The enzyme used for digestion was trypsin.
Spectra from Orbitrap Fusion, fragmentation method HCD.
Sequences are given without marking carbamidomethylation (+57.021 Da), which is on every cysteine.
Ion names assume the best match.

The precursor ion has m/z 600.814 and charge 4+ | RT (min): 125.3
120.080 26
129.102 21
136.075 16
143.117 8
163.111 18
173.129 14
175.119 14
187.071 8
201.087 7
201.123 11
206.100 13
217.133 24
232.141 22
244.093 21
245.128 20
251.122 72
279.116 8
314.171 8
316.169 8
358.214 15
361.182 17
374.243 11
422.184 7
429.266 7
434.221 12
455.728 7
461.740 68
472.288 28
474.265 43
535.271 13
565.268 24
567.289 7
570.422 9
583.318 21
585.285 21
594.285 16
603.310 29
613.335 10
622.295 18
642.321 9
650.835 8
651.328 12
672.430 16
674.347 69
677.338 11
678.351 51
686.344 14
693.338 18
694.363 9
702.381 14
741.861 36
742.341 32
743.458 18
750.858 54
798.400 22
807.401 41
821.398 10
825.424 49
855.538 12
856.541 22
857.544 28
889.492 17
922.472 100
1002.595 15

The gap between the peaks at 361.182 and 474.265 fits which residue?
With a residue mass of 113.084, leucine or isoleucine (L/I) matches the gap of 113.083.

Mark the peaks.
[(674.347, "y6"), (750.858, "b15(2+)"), (474.265, "y4"), (807.401, "b16(2+)"), (741.861, "b15-18(2+)"), (742.341, "b15-17(2+)"), (603.310, "y5"), (798.400, "b16-18(2+)"), (232.141, "y2"), (585.285, "b12-18(2+)"), (361.182, "y3"), (594.285, "b12(2+)"), (686.344, "b14(2+)"), (175.119, "y1"), (702.381, "y13-18(2+)"), (434.221, "b13(3+)"), (677.338, "b14-18(2+)"), (642.321, "b13-17(2+)"), (314.171, "int(LAE)"), (187.071, "b2")]

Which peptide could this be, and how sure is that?
EGAAHLGQQSAHLAELIAELEGR
Probability correct: 0.99

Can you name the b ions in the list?
b2, b12, b13, b14, b15 and b16.

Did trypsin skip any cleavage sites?
None were missed.

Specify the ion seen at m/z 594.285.
m/z: 594.285 | Ion: b12(2+) | Description: the first 12 residues (EGAAHLGQQSAH), charge 2+